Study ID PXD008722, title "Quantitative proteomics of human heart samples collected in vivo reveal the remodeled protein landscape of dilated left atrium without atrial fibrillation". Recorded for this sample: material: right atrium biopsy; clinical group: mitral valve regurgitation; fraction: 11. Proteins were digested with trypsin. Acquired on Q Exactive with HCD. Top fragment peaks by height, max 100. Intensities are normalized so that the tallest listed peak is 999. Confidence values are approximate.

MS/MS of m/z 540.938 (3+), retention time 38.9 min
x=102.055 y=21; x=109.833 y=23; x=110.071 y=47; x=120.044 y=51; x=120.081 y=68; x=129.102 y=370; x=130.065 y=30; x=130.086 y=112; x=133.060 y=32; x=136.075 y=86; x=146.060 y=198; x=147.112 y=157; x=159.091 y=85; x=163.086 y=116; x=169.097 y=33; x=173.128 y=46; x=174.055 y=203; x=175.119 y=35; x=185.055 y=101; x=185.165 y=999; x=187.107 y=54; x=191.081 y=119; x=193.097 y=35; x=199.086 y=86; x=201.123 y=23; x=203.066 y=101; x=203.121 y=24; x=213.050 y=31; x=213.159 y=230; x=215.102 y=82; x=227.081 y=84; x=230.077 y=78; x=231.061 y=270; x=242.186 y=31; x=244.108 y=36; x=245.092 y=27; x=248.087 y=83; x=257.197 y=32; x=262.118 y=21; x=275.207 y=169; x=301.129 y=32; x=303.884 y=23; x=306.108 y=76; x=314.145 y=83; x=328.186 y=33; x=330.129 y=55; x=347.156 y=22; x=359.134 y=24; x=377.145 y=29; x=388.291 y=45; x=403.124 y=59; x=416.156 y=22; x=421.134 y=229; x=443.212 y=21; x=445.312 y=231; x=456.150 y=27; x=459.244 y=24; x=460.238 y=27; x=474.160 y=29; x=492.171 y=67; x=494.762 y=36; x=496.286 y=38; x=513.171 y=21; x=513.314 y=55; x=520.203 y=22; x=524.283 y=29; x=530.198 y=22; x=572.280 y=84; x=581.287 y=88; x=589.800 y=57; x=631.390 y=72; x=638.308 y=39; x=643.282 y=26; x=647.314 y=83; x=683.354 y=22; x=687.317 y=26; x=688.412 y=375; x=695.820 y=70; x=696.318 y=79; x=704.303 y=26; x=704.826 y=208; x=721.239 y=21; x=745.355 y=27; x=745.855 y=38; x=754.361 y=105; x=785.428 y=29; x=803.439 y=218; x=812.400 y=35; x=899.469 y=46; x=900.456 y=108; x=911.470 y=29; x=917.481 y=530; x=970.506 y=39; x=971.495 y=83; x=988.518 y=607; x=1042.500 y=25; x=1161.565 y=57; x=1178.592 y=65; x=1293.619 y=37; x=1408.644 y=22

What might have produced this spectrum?
IVDDW(kyn)ANDGWGLKK
How sure: high

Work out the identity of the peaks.
185.165 -> a2, 988.518 -> y9, 917.481 -> y8, 688.412 -> y6, 129.102 -> y1-18, 231.061 -> int(DD), 445.312 -> y4, 213.159 -> b2, 421.134 -> int(DDW(kyn)), 803.439 -> y7, 704.826 -> y12^2+, 275.207 -> y2, 147.112 -> y1, 130.086 -> y1-17, 900.456 -> y8-17, 754.361 -> y13^2+, 203.066 -> int(DD-28), 581.287 -> y10-17^2+, 159.091 -> immonium W, 647.314 -> y11^2+, 971.495 -> y9-17, 215.102 -> int(VD), 696.318 -> y12-17^2+, 230.077 -> int(ND), 306.108 -> int(DW(kyn)), 631.390 -> y5, 695.820 -> y12-18^2+, 492.171 -> int(DDW(kyn)A), 1178.592 -> y10, 589.800 -> y10^2+, 1161.565 -> y10-17, 330.129 -> int(VDD), 187.107 -> int(VD-28), 899.469 -> y8-18, 388.291 -> y3, 638.308 -> y11-18^2+, 970.506 -> y9-18, 745.855 -> y13-18^2+ 13C, 1293.619 -> y11, 244.108 -> int(GW), 494.762 -> y9^2+, 328.186 -> b3, 301.129 -> int(GWG), 257.197 -> y2-18, 242.186 -> int(LK), 785.428 -> y7-18, 377.145 -> int(DW(kyn)A), 745.355 -> y13-18^2+, 359.134 -> int(DGW), 459.244 -> y8^2+, 1408.644 -> y12, 416.156 -> int(DGWG), 520.203 -> int(VDDW(kyn)), 443.212 -> b4, 262.118 -> int(W(kyn)A)

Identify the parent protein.
Calnexin (CANX, P27824), residues 446 to 459.

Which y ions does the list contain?
y1, y2, y3, y4, y5, y6, y7, y8, y9, y10, y11, y12 and y13.

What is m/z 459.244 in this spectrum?
The ion y8^2+ accounts for m/z 459.244: the last 8 residues (NDGWGLKK), charge 2+.